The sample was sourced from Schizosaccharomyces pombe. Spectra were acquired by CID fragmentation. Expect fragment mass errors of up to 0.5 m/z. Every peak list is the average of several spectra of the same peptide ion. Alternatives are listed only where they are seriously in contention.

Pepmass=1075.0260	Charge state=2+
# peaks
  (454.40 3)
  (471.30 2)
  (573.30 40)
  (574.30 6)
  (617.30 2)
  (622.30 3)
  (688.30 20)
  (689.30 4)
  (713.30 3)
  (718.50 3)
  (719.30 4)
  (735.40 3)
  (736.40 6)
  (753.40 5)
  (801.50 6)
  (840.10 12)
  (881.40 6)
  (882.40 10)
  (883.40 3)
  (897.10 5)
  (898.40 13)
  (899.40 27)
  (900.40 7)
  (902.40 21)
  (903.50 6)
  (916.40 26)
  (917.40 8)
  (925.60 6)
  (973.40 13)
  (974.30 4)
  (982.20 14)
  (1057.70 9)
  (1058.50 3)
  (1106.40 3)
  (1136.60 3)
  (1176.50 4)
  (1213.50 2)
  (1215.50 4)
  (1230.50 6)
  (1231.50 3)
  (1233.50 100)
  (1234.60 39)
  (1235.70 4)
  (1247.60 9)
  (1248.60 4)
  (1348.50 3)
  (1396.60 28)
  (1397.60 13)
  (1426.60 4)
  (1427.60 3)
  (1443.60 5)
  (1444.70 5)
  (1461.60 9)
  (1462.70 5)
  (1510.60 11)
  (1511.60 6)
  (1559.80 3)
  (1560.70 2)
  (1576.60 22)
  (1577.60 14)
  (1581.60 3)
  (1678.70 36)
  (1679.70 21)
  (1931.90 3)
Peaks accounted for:
573.30	y5
688.30	y6 +D
801.50	y7 +I
902.40	y8 +T
973.40	y9 +A
1136.60	y10 +Y
1233.50	y11 +P
617.30	y11 2+
1396.60	y12 +Y
1510.60	y13 +N
1581.60	y14 +A
1678.70	y15 +P
840.10	y15 2+
897.10	y16 2+ +N
925.60	y17 2+ +G
982.20	y18 2+ +L
471.30	b5
753.40	b8 +PAN
916.40	b9 +Y
1176.50	b11 +PY
1247.60	b12 +A
1348.50	b13 +T
1461.60	b14 +I
1576.60	b15 +D
1931.90	b18 +PEE
1215.50	y11-H2O
622.30	b7-NH3
735.40	b8-H2O
736.40	b8-NH3
898.40	b9-H2O
899.40	b9-NH3
1230.50	b12-NH3
1443.60	b14-H2O
1444.70	b14-NH3
1559.80	b15-NH3
574.30	y5 isotope
689.30	y6 isotope
900.40	b9-NH3 isotope
903.50	y8 isotope
917.40	b9 isotope
974.30	y9 isotope
1231.50	b12-NH3 isotope
1234.60	y11 isotope
1248.60	b12 isotope
1397.60	y12 isotope
1462.70	b14 isotope
1511.60	y13 isotope
1560.70	b15-NH3 isotope
1577.60	b15 isotope
1679.70	y15 isotope
Proposed peptide: SVLGNPANYPYATIDPEEAK
Reliability: near certain
Explained intensity: 91% | Cleavages seen: 15 of 19 | Protein: Obg-like ATPase 1 (SPAC27E2.03c, O13998) | Taxon: Schizosaccharomyces pombe | Order taken from the database: S1-V2, P16-E18, A19-K20